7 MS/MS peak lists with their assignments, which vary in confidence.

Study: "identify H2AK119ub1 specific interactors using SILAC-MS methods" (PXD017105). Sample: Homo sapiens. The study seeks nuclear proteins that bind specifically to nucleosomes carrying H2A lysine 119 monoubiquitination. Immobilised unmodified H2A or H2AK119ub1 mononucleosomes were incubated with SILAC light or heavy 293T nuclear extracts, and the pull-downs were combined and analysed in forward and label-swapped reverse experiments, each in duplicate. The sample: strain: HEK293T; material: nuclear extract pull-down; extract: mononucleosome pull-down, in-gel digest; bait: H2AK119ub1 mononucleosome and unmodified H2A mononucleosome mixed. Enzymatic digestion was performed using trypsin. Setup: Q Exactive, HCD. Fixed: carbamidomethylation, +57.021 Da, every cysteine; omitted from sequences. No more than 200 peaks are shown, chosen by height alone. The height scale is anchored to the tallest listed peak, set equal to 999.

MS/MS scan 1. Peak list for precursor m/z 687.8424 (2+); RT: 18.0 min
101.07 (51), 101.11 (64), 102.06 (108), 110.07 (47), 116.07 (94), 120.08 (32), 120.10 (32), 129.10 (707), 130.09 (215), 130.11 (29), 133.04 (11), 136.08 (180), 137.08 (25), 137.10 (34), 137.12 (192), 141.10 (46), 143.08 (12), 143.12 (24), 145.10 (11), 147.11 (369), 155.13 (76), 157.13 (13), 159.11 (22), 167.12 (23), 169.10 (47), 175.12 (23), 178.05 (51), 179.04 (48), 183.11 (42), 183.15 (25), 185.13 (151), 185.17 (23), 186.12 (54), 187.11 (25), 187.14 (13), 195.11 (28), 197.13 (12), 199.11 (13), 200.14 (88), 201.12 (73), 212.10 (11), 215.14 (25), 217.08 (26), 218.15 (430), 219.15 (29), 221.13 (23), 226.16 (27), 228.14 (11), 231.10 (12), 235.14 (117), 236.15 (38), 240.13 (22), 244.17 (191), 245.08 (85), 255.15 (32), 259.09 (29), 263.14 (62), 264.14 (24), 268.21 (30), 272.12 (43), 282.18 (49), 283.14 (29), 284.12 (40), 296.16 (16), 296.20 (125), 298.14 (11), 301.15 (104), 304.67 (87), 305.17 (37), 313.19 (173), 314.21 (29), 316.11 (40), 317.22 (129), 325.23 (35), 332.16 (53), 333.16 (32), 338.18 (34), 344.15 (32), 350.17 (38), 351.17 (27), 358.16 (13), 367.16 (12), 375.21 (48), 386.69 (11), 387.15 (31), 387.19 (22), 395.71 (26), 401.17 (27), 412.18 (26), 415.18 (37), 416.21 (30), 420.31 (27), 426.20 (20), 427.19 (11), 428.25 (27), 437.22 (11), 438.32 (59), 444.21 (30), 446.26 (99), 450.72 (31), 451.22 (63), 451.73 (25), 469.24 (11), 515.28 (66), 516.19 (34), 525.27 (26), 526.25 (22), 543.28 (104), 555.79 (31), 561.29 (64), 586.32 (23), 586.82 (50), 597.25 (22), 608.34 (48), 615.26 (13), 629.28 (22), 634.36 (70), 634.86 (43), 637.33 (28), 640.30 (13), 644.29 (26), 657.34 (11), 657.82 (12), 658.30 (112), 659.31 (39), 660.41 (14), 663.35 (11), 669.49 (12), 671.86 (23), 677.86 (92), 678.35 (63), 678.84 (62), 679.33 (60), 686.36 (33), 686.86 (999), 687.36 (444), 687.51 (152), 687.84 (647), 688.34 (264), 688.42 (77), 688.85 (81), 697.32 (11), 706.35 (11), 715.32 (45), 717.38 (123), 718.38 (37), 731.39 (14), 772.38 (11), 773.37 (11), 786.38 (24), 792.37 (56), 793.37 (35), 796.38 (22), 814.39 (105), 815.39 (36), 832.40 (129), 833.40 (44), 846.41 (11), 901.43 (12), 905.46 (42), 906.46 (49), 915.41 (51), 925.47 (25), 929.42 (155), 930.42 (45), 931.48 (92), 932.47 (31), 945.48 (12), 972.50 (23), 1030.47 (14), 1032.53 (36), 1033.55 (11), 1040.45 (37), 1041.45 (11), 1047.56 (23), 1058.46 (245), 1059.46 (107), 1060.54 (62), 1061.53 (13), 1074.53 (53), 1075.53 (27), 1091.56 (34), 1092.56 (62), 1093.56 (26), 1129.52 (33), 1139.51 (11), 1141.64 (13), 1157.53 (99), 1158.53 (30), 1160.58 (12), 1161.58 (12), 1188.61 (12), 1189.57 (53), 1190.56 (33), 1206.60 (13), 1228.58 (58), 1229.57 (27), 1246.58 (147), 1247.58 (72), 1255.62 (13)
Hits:
  KGDE(+14.02)VDGVDEVAK [0.90]
Backbone bonds with an ion: 12 of 12; Measured neutral mass: 1373.670 Da
Marked peaks: 101.11: a1; 102.06: imm(E); 129.10: y1-H2O; 130.09: y1-NH3; 130.11: y1-H2O+i; 147.11: y1; 169.10: b2-NH3; 186.12: b2; 200.14: y2-H2O; 201.12: y2-NH3; 217.08: int DE-CO; 218.15: y2; 219.15: y2+i; 231.10: int DE(+14.02)-CO; 245.08: int DE; 259.09: int DE(+14.02); 272.12: int VDG; 283.14: b3-H2O; 284.12: b3-NH3; 301.15: b3; 316.11: int GDE(+14.02); 317.22: y3; 344.15: int VDE; 358.16: int DE(+14.02)V; 387.15: int DGVD; 415.18: int GDE(+14.02)V; 416.21: a4; 426.20: b4-H2O; 427.19: b4-NH3; 428.25: y4-H2O; 444.21: b4; 446.26: y4; 515.28: a5; 525.27: b5-H2O; 526.25: b5-NH3; 543.28: b5; 561.29: y5; 640.30: b6-H2O; 658.30: b6; 659.31: b6+i; 678.84: p-H2O^2; 679.33: p-NH3^2; 687.84: p^2; 688.34: p^2+i; 688.85: p^2+2i; 697.32: b7-H2O; 715.32: b7; 717.38: y7; 718.38: y7+i; 796.38: b8-H2O; 814.39: b8; 815.39: b8+i; 832.40: y8; 833.40: y8+i; 901.43: a9; 929.42: b9; 930.42: b9+i; 931.48: y9; 1030.47: a10; 1040.45: b10-H2O; 1041.45: b10-H2O+i; 1058.46: b10; 1059.46: b10+i; 1074.53: y10; 1075.53: y10+i; 1157.53: b11; 1228.58: b12; 1246.58: y12; 1247.58: y12+i

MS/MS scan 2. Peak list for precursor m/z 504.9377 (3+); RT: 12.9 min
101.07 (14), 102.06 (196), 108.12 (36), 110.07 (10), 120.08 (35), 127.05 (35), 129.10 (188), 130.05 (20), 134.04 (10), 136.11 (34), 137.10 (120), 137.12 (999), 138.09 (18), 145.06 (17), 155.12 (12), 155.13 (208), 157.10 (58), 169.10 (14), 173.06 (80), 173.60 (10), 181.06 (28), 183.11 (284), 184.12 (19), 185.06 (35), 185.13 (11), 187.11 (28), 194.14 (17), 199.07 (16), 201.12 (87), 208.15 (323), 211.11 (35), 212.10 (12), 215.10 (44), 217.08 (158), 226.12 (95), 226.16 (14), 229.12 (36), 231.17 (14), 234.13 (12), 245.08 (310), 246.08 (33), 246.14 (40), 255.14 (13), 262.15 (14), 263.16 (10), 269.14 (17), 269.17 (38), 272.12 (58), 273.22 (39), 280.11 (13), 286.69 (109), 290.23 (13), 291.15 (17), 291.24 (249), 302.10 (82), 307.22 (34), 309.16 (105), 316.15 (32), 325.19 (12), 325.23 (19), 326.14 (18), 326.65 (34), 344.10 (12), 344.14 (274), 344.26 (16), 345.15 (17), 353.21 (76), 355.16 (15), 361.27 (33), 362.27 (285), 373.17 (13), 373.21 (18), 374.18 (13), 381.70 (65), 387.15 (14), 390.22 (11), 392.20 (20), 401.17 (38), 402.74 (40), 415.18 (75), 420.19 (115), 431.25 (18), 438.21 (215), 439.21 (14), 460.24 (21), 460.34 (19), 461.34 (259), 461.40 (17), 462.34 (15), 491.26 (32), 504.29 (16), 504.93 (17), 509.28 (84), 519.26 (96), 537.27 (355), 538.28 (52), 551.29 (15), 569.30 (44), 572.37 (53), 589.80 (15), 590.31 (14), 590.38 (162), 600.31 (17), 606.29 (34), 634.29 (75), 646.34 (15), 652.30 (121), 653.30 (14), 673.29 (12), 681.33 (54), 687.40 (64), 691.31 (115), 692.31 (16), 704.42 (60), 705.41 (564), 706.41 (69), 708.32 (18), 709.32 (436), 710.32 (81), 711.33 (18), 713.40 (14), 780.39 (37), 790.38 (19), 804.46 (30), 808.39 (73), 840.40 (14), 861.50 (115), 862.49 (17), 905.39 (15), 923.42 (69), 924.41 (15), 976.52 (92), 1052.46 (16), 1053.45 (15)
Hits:
  K(+8.01)GDEVDGVDEVAK(+8.01)K(+8.01) [0.99]
Backbone bonds with an ion: 12 of 13; Measured neutral mass: 1511.791 Da
Marked peaks: 102.06: imm(E); 129.10: int GV-CO; 137.12: y1-H2O; 145.06: int GD-CO; 155.13: y1; 157.10: int GV; 173.06: int GD; 187.11: int VD-CO; 194.14: b2; 201.12: int EV-CO; 208.15: int AK(+8.01); 211.11: int EV-H2O; 215.10: int VD; 217.08: int DE-CO; 229.12: int EV; 231.17: y4^2; 245.08: int DE; 246.08: int DE+i; 269.14: b5^2; 272.12: int VDG; 273.22: y2-H2O; 286.69: y5-H2O^2; 291.24: y2; 302.10: int GDE; 307.22: int VAK(+8.01); 309.16: b3; 326.14: int DEV-H2O; 326.65: b6^2; 344.14: int DEV; 344.26: y3-H2O; 345.15: int DEV+i; 353.21: y6^2; 362.27: y3; 387.15: int DGVD; 401.17: int GDEV; 402.74: y7^2; 415.18: int DEVA; 420.19: b4-H2O; 431.25: y8^2; 438.21: b4; 439.21: b4+i; 461.34: y4; 462.34: y4+i; 504.93: p^3; 509.28: a5; 519.26: b5-H2O; 537.27: b5; 538.28: b5+i; 572.37: y5-H2O; 590.38: y5; 634.29: b6-H2O; 652.30: b6; 681.33: a7; 687.40: y6-H2O; 691.31: b7-H2O; 692.31: b7-H2O+i; 705.41: y6; 706.41: y6+i; 709.32: b7; 710.32: b7+i; 711.33: b7+2i; 780.39: a8; 790.38: b8-H2O; 808.39: b8; 861.50: y8; 923.42: b9; 924.41: b9+i; 976.52: y9; 1052.46: b10

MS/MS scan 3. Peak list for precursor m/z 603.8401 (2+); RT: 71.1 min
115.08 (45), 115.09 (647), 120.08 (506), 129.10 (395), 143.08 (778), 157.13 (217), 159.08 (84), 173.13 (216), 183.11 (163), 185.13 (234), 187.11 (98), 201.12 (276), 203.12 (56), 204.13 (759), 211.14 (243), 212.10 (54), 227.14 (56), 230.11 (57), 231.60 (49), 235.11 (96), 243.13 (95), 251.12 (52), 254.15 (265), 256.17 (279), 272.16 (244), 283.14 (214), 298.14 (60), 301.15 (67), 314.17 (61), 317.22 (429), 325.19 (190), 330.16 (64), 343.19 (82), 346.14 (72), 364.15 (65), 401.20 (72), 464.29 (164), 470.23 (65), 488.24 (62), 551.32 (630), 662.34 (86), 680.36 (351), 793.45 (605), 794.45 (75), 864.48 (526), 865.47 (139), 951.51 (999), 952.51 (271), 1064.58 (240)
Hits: unassigned
Measured neutral mass: 1205.666 Da

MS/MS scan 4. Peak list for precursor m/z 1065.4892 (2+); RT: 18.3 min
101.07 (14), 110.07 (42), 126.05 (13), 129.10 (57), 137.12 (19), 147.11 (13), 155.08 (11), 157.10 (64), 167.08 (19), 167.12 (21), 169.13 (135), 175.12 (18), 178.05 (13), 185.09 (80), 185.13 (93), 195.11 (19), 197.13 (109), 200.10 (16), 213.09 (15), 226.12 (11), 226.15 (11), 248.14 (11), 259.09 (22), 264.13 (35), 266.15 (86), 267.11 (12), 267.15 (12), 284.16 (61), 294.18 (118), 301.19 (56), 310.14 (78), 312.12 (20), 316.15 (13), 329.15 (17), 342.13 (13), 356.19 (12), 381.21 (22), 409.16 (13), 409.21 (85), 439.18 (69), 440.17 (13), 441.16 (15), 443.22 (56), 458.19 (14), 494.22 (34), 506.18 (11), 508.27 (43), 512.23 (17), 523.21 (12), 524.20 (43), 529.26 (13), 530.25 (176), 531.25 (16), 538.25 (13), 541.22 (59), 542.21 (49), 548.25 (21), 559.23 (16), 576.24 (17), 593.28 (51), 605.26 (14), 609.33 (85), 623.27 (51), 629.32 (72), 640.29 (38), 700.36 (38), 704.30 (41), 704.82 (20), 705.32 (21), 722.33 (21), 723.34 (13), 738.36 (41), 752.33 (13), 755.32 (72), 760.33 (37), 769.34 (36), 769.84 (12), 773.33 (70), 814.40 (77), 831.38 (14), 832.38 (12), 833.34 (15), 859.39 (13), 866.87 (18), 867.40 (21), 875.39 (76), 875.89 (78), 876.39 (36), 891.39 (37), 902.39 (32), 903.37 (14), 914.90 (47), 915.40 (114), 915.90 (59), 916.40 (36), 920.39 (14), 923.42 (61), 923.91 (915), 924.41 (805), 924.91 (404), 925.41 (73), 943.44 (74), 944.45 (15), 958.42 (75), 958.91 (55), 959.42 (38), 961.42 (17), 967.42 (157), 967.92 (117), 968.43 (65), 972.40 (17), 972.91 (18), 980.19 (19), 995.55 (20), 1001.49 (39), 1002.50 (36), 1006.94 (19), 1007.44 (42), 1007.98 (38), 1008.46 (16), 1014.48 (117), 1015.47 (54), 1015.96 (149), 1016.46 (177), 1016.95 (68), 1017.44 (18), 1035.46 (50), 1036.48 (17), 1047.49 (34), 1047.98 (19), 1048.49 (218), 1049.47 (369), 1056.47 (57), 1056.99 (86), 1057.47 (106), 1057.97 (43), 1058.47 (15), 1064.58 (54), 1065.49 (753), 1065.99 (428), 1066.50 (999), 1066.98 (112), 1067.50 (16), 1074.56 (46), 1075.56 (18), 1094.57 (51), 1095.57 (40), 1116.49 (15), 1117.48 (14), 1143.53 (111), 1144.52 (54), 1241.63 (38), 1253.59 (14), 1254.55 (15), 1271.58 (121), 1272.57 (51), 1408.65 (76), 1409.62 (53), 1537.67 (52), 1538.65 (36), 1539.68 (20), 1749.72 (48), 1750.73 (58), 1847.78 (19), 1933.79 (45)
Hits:
  VPSPPDEHQEAENAVSSGNR(+10.01) [0.99]
Backbone bonds with an ion: 17 of 19; Measured neutral mass: 2128.964 Da
Marked peaks: 101.07: imm(Q); 110.07: imm(H); 157.10: int PS-CO; 167.08: int PS-H2O; 167.12: y1-H2O; 169.13: a2; 185.09: int PS; 185.13: y1; 195.11: int PP; 197.13: b2; 213.09: int PD; 266.15: b3-H2O; 267.11: int EH; 267.15: b3-H2O+i; 284.16: b3; 310.14: int PPD; 329.15: int QEA; 342.13: int PDE; 356.19: y3; 381.21: b4; 439.18: int PPDE; 443.22: y4; 458.19: int QEAE; 494.22: int PSPPD; 530.25: y5; 531.25: y5+i; 576.24: int PPDEH; 593.28: b6; 623.27: int PSPPDE; 629.32: y6; 700.36: y7; 704.30: int PPDEHQ; 704.82: y13^2; 705.32: y13^2+i; 722.33: b7; 723.34: b7+i; 760.33: y14-H2O^2; 769.34: y14^2; 769.84: y14^2+i; 814.40: y8; 859.39: b8; 866.87: y16-NH3^2; 875.39: y16^2; 875.89: y16^2+i; 876.39: y16^2+2i; 914.90: y17-H2O^2; 915.40: y17-NH3^2; 915.90: y17-NH3^2+i; 916.40: y17-NH3^2+2i; 923.91: y17^2; 924.41: y17^2+i; 924.91: y17^2+2i; 925.41: y17^2+3i; 943.44: y9; 958.42: y18-H2O^2; 958.91: y18-H2O^2+i; 959.42: y18-H2O^2+2i; 967.42: y18^2; 967.92: y18^2+i; 968.43: y18^2+2i; 1006.94: y19-H2O^2; 1007.44: y19-NH3^2; 1014.48: y10; 1015.96: y19^2; 1016.46: y19^2+i; 1016.95: y19^2+2i; 1056.47: p-H2O^2; 1056.99: p-NH3^2; 1065.49: p^2; 1065.99: p^2+i; 1066.50: p^2+2i; 1116.49: b10; 1143.53: y11; 1253.59: y12-H2O; 1254.55: y12-NH3; 1271.58: y12; 1272.57: y12+i; 1408.65: y13; 1537.67: y14

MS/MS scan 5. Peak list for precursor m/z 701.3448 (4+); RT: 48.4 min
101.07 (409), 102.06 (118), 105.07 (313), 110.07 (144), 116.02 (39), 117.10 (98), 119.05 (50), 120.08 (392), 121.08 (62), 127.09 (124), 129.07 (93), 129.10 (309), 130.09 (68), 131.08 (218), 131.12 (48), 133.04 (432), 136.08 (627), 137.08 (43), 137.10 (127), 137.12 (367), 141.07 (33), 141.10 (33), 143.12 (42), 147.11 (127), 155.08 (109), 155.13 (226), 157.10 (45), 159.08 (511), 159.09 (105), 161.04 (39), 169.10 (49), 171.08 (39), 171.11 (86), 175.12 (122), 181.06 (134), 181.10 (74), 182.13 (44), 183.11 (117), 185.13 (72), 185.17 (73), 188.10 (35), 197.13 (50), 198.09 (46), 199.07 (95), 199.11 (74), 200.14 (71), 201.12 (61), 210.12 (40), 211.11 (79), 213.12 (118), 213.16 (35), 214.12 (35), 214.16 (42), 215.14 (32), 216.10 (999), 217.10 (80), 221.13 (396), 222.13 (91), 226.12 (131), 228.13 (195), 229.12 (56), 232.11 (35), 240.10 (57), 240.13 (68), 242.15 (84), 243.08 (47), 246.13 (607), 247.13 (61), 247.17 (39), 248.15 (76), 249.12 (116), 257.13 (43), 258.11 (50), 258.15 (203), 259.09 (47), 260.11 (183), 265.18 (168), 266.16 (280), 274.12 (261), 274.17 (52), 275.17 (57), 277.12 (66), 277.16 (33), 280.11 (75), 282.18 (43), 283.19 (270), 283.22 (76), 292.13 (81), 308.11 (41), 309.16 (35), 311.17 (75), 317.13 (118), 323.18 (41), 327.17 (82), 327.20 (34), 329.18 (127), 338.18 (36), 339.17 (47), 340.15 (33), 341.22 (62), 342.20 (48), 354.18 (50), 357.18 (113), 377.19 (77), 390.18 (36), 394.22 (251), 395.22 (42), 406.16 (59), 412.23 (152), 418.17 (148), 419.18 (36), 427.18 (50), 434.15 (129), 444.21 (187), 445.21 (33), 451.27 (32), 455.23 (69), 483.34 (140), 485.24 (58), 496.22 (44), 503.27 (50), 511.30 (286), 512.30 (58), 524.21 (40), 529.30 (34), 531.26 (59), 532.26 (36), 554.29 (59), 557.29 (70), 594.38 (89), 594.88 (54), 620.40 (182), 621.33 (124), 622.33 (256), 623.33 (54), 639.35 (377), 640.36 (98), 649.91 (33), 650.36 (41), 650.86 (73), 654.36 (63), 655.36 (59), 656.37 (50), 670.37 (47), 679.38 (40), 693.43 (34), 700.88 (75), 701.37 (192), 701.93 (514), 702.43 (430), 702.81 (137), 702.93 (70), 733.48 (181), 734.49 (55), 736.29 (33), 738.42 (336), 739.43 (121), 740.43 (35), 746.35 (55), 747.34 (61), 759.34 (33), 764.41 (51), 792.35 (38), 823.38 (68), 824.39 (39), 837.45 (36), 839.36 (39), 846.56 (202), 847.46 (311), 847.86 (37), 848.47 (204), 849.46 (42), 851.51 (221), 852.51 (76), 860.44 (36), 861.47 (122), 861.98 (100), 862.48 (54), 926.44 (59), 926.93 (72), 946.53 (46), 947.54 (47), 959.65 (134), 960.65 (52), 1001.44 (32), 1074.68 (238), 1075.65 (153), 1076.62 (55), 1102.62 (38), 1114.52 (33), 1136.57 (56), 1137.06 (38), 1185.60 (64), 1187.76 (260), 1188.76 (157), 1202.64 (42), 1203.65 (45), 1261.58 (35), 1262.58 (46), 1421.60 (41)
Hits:
  TGVCICFYQHK(+8.01)EEYQLVQVEQK(+8.01) [0.99]
Backbone bonds with an ion: 12 of 21; Measured neutral mass: 2801.350 Da
Marked peaks: 101.07: imm(Q); 102.06: imm(E); 110.07: imm(H); 120.08: imm(F); 121.08: imm(F)+i; 131.08: a2; 133.04: imm(C(cam)); 136.08: imm(Y); 137.08: imm(Y)+i; 137.12: y1-H2O; 141.07: b2-H2O; 155.13: y1; 159.08: b2; 240.13: b3-H2O; 258.15: b3; 265.18: y2-H2O; 266.16: y2-NH3; 283.19: y2; 311.17: y5-H2O^2; 317.13: int GVC; 327.20: int VQV; 339.17: int QVE-H2O; 341.22: int QLV; 357.18: int QVE; 390.18: a4; 394.22: y3-H2O; 395.22: y3-H2O+i; 412.23: y3; 418.17: b4; 419.18: b4+i; 434.15: int CIC; 485.24: int QVEQ; 503.27: a5; 511.30: y4; 512.30: y4+i; 531.26: b5; 532.26: int HK(+8.01)EE; 622.33: y5-NH3; 623.33: y5-NH3+i; 639.35: y5; 640.36: y5+i; 738.42: y6; 739.43: y6+i; 740.43: y6+2i; 837.45: y13^2; 851.51: y7; 852.51: y7+i; 1136.57: y17^2

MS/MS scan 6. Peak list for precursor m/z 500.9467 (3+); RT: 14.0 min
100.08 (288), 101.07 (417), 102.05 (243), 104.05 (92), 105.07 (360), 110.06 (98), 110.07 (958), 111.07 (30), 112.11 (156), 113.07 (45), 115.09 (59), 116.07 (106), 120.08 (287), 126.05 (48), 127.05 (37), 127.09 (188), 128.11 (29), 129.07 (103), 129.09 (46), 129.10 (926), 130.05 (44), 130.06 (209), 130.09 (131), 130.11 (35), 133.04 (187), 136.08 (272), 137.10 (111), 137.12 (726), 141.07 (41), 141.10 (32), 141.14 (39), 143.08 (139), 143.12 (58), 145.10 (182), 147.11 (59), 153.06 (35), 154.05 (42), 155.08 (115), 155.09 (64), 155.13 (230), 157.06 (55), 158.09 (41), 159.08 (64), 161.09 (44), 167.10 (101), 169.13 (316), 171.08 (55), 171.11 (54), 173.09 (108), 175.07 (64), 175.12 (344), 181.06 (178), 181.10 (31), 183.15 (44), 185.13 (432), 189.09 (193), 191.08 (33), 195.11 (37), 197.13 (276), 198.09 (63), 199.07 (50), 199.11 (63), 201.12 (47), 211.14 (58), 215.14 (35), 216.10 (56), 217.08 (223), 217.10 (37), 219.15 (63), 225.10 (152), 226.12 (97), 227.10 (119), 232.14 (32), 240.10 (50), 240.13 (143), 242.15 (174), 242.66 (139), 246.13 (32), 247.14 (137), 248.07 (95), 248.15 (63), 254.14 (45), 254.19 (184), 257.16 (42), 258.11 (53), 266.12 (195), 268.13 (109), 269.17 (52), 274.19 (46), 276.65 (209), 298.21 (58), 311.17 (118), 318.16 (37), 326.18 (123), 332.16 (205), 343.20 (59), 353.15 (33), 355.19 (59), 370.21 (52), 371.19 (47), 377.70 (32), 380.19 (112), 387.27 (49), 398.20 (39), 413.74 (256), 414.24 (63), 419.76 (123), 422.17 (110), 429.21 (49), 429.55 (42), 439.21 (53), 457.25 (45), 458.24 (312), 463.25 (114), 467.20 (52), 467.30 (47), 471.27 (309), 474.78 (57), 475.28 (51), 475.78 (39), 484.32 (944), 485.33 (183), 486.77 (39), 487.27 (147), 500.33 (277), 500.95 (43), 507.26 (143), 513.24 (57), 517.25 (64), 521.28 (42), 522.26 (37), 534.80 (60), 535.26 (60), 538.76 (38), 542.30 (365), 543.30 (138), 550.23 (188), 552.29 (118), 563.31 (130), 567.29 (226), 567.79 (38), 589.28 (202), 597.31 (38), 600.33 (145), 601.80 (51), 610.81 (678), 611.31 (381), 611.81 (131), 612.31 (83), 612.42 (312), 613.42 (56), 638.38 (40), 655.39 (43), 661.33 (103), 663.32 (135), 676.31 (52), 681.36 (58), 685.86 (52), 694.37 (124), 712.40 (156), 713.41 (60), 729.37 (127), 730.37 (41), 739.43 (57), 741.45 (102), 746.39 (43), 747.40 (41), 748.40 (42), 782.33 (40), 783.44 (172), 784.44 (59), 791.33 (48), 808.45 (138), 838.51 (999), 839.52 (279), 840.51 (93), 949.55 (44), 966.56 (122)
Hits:
  (+26.02)-LGNSHQPEKPLVR [0.70]
Measured neutral mass: 1499.818 Da
Marked peaks: 101.07: imm(Q); 102.05: imm(E); 110.07: imm(H); 111.07: imm(H)+i; 112.11: a1; 158.09: y1-NH3; 169.13: a2; 175.12: y1; 197.13: b2; 242.66: y4^2; 257.16: y2-NH3; 268.13: b5^2; 274.19: y2; 311.17: b3; 332.16: b6^2; 355.19: int PEK; 370.21: a4; 380.19: b4-H2O; 387.27: y3; 398.20: b4; 419.76: y7^2; 467.20: int NSHQ; 467.30: y4-NH3; 474.78: y8-H2O^2; 475.28: y8-NH3^2; 475.78: y8-NH3^2+i; 484.32: y4; 485.33: y4+i; 500.95: p^3; 507.26: a5; 517.25: b5-H2O; 535.26: b5; 612.42: y5; 613.42: y5+i; 663.32: b6; 681.36: y12^2; 741.45: y6; 838.51: y7; 839.52: y7+i; 840.51: y7+2i; 949.55: y8-NH3; 966.56: y8

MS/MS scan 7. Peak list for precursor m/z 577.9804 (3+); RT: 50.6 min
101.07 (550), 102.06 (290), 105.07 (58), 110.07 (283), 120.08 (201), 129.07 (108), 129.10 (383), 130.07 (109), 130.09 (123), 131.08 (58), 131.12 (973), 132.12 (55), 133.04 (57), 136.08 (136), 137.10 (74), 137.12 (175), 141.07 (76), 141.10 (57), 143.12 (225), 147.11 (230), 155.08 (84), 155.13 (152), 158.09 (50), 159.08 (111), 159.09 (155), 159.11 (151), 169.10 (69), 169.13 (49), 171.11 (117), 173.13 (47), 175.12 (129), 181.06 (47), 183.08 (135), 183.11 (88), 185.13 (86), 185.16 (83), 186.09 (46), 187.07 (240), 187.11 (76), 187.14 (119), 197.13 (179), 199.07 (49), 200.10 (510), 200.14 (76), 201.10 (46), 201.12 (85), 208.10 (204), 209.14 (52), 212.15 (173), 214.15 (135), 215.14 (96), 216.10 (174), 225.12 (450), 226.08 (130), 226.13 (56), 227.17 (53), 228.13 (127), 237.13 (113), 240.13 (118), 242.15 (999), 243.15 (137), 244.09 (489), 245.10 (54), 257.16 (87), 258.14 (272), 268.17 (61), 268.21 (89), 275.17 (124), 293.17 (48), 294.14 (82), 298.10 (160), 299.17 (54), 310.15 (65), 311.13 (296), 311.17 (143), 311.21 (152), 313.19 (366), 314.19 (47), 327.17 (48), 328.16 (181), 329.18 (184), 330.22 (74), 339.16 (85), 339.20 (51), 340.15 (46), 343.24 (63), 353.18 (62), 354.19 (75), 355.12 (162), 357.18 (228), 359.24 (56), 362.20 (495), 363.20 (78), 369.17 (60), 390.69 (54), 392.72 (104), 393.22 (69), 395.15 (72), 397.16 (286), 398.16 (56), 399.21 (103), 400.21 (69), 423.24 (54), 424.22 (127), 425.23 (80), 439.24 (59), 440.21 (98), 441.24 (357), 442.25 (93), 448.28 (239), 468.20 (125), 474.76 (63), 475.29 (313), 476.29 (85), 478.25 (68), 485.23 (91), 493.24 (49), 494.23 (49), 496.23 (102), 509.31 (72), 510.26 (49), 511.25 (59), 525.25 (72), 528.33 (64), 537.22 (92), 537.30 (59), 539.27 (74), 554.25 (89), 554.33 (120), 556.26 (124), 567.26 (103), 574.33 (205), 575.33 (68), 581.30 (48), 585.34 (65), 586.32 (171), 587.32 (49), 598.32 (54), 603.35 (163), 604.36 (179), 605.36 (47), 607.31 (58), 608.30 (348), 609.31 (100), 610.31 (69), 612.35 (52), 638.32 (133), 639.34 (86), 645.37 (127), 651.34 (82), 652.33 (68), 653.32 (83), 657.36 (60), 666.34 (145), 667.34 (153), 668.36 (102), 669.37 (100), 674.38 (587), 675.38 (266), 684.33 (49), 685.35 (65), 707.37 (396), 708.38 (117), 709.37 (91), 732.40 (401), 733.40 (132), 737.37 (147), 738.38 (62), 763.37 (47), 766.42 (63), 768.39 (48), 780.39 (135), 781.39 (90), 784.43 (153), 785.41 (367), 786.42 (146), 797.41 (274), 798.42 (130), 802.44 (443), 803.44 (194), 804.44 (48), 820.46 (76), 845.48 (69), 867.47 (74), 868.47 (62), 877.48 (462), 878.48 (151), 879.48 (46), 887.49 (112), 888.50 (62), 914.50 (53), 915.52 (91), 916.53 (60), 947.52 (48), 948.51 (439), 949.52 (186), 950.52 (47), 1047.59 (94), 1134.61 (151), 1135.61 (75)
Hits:
  LQGEGLSVAGIVCHVGK(+8.01) [0.99]
Backbone bonds with an ion: 14 of 16; Measured neutral mass: 1730.919 Da
Marked peaks: 101.07: imm(Q); 102.06: imm(E); 110.07: imm(H); 133.04: imm(C(cam)); 137.12: y1-H2O; 155.13: y1; 212.15: y2; 214.15: a2; 225.12: b2-NH3; 226.08: int GEG-H2O; 226.13: b2-NH3+i; 228.13: int VAG; 240.13: int GLS-H2O; 242.15: b2; 243.15: b2+i; 244.09: int GEG; 245.10: int GEG+i; 258.14: int GLS; 299.17: b3; 311.21: y3; 354.19: y6^2; 357.18: int GEGL; 397.16: int VCH; 439.24: y8^2; 448.28: y4; 468.20: b5-NH3; 474.76: y9^2; 485.23: b5; 496.23: int VCHV; 581.30: b6-NH3; 598.32: b6; 608.30: y5; 609.31: y5+i; 610.31: y5+2i; 667.34: b7-H2O; 685.35: b7; 707.37: y6; 708.38: y6+i; 709.37: y6+2i; 820.46: y7; 877.48: y8; 878.48: y8+i; 879.48: y8+2i; 948.51: y9; 949.52: y9+i; 950.52: y9+2i; 1047.59: y10; 1134.61: y11; 1135.61: y11+i